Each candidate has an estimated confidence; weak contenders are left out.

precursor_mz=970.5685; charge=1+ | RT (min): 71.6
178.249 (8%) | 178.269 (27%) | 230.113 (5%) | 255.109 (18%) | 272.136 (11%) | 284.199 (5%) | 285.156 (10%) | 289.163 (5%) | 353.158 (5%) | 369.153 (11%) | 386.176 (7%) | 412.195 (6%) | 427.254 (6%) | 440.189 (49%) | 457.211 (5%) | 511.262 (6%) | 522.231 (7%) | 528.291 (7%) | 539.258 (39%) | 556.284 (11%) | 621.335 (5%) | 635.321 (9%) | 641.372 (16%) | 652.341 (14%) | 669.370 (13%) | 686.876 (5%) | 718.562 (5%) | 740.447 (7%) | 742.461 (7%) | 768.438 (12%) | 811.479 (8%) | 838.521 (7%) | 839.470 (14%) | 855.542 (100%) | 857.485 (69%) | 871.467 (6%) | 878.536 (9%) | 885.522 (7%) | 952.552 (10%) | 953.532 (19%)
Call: DRNAVIVAL (0.99)
Modifications: none; Calculated mass: 969.5607 Da; Matched intensity: 61%; Bond coverage: 8 of 8; Order taken from the database: none
Ion assignments: 855.54 = y_8+, 272.14 = b_2+, 386.18 = b_3+, 457.21 = b_4+, 556.28 = b_5+, 669.37 = b_6+, 768.44 = b_7+, 839.47 = b_8+, 284.20 = y_3-H2O+, 838.52 = y_8-NH3+, 440.19 = b_4-NH3+, 539.26 = b_5-NH3+, 652.34 = b_6-NH3+, 528.29 = a_5+, 641.37 = a_6+, 811.48 = a_8+, 952.55 = p-H2O+, 953.53 = p-NH3+, 285.16 = int(NAV)

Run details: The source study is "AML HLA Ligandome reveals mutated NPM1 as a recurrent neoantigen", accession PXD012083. Sample organism: Homo sapiens. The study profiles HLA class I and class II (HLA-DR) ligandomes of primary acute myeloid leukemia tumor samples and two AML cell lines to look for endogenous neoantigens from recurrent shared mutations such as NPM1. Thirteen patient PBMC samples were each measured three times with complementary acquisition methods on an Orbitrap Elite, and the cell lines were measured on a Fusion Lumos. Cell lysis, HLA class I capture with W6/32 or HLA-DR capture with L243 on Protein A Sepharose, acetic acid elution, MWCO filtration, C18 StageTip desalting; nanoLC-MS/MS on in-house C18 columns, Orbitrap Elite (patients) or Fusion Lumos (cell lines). Conditions of this sample: clinical group: acute myeloid leukemia; extract: HLA-bound peptides (immunoprecipitation). These peptides were analyzed without prior protease digestion. Fragmented by HCD.